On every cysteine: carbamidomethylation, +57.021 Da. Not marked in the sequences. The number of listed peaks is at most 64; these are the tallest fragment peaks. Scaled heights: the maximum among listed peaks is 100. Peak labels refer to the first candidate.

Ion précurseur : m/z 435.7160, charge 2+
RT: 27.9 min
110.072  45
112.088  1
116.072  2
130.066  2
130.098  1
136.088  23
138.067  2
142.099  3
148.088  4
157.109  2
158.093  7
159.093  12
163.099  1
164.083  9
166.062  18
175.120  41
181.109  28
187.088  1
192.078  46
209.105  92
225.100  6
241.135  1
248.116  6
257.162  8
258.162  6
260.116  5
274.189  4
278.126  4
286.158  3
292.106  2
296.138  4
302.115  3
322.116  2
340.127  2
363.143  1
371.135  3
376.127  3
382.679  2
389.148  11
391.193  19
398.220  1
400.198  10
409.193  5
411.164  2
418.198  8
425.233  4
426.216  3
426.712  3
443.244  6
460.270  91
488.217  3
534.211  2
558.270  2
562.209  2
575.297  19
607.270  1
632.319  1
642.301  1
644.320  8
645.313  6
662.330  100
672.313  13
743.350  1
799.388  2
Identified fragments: y1 at 175.120, y2 at 274.189, y3 at 460.270, y4 at 575.297, y5 at 662.330, y6 at 799.388, y6++ at 400.198, b2 at 209.105, b3 at 296.138, b4 at 411.164, y1-H2O at 157.109, y1-NH3 at 158.093, y2-NH3 at 257.162, y3-NH3 at 443.244, y4-NH3 at 558.270, y5-H2O at 644.320, y6-H2O++ at 391.193, b3-H2O at 278.126, a2 at 181.109, prec-H2O++ at 426.712, internal-HS at 225.100, internal-WV-CO at 258.162, internal-WV at 286.158, internal-DW at 302.115, internal-HSD-H2O at 322.116, internal-HSD at 340.127, internal-SDW-H2O at 371.135, internal-SDW at 389.148, internal-SDWV at 488.217, imm. H at 110.072, imm. R-NH3 at 112.088, imm. W at 159.093
Putative peptide: AHSDWVR
Estimated confidence: firm, 99%
Runners-up: none
Modifications: none
Intensity explained: 75%
Bonds covered: 6 of 6
From protein: Protein SEC13 homolog (SEC13, P55735)
Residues: 210-216
Taxon: Homo sapiens
Neutral mass: 869.417 Da
Order not shown by the fragments: none

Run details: The analysed material came from Homo sapiens. Acquired with HCD fragmentation.